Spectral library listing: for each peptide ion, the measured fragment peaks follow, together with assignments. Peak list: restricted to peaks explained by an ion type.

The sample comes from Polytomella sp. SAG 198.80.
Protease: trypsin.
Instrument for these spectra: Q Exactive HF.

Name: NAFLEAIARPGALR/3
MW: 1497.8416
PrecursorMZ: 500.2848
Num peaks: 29
120.080 9 Imm-F
158.092 7 a2
175.118 7 y1
186.086 3 b2
191.117 3 int AF-CO
215.138 2 int LE-CO
219.111 2 int AF
233.164 4 int FL-CO
243.132 2 int LE
261.157 2 int FL
288.201 8 y2
314.169 2 int LEA
333.154 4 b3
370.726 2 y7^2
427.268 3 y8^2
454.276 2 y9-NH3^2
462.788 27 y9^2
496.283 1 y5-NH3
513.312 14 y5
518.303 6 y10-H2O^2
527.308 39 y10^2
583.851 69 y11^2
652.383 6 y6-NH3
657.383 100 y12^2
692.904 9 y13^2
723.425 19 y7-NH3
836.501 6 y8-NH3
907.539 11 y9-NH3
1036.575 17 y10-NH3
Assignment confidence: firm, 99%